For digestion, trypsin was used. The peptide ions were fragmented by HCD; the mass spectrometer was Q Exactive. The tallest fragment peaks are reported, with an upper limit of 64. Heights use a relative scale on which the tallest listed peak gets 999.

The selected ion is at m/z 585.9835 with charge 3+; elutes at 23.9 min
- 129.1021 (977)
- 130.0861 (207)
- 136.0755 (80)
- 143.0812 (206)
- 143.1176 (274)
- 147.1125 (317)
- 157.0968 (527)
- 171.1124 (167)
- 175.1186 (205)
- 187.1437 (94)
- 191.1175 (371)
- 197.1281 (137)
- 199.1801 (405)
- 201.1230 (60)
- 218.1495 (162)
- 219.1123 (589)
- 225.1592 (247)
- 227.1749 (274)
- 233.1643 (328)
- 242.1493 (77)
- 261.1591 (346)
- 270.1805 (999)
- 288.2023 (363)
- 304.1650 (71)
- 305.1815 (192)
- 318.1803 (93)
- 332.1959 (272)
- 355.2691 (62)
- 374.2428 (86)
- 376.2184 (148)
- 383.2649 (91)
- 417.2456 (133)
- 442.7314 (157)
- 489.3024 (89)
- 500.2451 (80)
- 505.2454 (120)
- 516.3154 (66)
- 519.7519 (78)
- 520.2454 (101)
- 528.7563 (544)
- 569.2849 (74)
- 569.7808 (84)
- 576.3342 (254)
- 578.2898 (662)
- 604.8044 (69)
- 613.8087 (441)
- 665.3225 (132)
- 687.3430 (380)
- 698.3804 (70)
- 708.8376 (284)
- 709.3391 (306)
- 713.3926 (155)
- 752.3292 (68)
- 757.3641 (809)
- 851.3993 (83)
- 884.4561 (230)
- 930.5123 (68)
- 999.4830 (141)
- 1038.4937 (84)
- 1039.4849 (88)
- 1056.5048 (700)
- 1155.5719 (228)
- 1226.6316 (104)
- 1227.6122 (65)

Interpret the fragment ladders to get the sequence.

The neutral mass of the precursor (m/z 585.9835, 3+) is 1754.929 Da.

y series read C-terminus first; origin at water plus a proton (19.018):
y1 147.1125: +128.0947 = K
y2 218.1495: +71.0370 = A
y3 305.1815: +87.0320 = S
y4 376.2184: +71.0369 = A
y5 489.3024: +113.0840 = L/I
y6 576.3342: +87.0318 = S
y7 713.3926: +137.0584 = H
y9 884.4561: +171.0635 = a gap consistent with G + N
y10 999.4830: +115.0269 = D
y11 1056.5048: +57.0218 = G
y12 1155.5719: +99.0671 = V
Mass difference, last y ion to MH+: 600.36 = a stretch that the mass alone does not identify

b ladder as read from the N-terminus, with a proton (1.007) as the base:
b ion 157.0968: +156.0895 = a gap consistent with R, or G + V
b ion 270.1805: +113.0837 = L/I
b ion 383.2649: +113.0844 = L/I

From b 383.2649, y 1155.5719 and the neutral mass: 218.11 = a gap consistent with A + F

Together the steps give <156.0895>LL<218.11>VGD<171.0635>HSLASAK, with each open stretch written as its mass. Each L may be isoleucine.

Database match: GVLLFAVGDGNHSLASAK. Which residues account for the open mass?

GV accounts for the 156.0895 gap (calc. 156.090).
FA accounts for the 218.11 gap (calc. 218.106).
GN accounts for the 171.0635 gap (calc. 171.064).
Whole peptide: calculated 1754.932 Da, measured 1754.929.

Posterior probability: 99%
Interpreted peaks:
y1	147.1125
y2	218.1495
y3	305.1815
y4	376.2184
y5	489.3024
y6	576.3342
y7	713.3926
y9	884.4561
y9²⁺	442.7314
y10	999.4830
y10²⁺	500.2451
y11	1056.5048
y11²⁺	528.7563
y12	1155.5719
y12²⁺	578.2898
y13²⁺	613.8087
y14²⁺	687.3430
b2	157.0968
b3	270.1805
b4	383.2649
y1-NH3	130.0861
y2-NH3	201.1230
y11-H2O	1038.4937
y11-NH3	1039.4849
y11-H2O²⁺	519.7519
y11-NH3²⁺	520.2454
y12-H2O²⁺	569.2849
y12-NH3²⁺	569.7808
y13-H2O²⁺	604.8044
a2	129.1021
a4	355.2691
AV-CO internal	143.1176
AV internal	171.1124
FA-CO internal	191.1175
LL-CO internal	199.1801
FA internal	219.1123
LL internal	227.1749
LF-CO internal	233.1643
LF internal	261.1591
FAV internal	318.1803
LFA internal	332.1959
LLF internal	374.2428